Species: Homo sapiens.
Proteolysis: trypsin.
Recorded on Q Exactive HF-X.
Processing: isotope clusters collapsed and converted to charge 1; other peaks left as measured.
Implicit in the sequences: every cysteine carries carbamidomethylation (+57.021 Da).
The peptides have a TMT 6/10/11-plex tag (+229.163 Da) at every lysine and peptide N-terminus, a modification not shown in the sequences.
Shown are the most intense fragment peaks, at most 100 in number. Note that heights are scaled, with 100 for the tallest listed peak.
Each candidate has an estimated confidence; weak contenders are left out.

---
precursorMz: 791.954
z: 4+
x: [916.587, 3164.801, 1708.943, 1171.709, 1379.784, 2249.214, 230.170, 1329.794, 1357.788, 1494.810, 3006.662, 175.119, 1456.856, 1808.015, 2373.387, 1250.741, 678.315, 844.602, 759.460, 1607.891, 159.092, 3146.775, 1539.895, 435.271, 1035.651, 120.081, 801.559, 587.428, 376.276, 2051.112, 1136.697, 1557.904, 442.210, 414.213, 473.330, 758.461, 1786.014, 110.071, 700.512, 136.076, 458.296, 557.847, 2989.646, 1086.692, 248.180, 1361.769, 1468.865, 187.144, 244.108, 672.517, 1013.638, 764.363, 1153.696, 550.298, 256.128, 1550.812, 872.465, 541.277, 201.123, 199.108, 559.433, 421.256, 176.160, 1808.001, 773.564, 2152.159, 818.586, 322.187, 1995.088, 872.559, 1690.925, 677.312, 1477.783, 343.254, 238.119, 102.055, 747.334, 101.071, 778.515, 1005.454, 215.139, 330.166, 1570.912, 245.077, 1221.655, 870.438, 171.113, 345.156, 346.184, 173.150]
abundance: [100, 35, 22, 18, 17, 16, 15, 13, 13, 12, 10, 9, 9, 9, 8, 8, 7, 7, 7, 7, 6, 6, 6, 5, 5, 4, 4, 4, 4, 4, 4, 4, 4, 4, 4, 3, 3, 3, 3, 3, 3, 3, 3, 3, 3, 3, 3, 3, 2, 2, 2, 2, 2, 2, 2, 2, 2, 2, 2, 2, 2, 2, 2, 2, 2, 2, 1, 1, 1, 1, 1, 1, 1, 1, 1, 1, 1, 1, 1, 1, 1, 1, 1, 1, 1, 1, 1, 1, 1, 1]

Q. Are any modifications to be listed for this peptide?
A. No.

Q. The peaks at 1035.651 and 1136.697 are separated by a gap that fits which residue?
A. The spacing comes out at 101.046. That corresponds to threonine (T), residue mass 101.048.

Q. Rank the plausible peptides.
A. KLTDPTGWVTIDENTGSIKVFR
Confidence in the match: near certain
Other contenders: n/a

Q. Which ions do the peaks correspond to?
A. 175.119 y1 | 322.187 y2 | 421.256 y3 | 778.515 y4 | 1035.651 y7 | 1136.697 y8 | 1250.741 y9 | 1379.784 y10 | 1494.810 y11 | 1607.891 y12 | 1708.943 y13 | 1808.015 y14 | 2051.112 y16 | 2152.159 y17 | 2249.214 y18 | 587.428 b1 | 700.512 b2 | 801.559 b3 | 916.587 b4 | 1013.638 b5 | 557.847 b6 2+ | 1171.709 b7 | 1357.788 b8 | 1456.856 b9 | 1557.904 b10 | 1786.014 b12 | 1361.769 y10-H2O | 1477.783 y11-NH3 | 1690.925 y13-H2O | 1153.696 b7-H2O | 1539.895 b10-H2O | 559.433 a1 | 672.517 a2 | 773.564 a3 | 1329.794 a8 | 3164.801 precursor | 171.113 int. PT-CO | 187.144 int. LT-CO | 199.108 int. PT | 201.123 int. VT | 215.139 int. LT | 238.119 int. PTG-H2O | 244.108 int. GW | 245.077 int. DE | 256.128 int. PTG | 330.166 int. LTD | 345.156 int. TGW | 442.210 int. PTGW | 541.277 int. PTGWV | 102.055 Imm-E | 120.081 Imm-F | 159.092 Imm-W | 230.170 cleaved tag

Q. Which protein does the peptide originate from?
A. Desmocollin-2 (DSC2, Q02487), residues 510 to 531.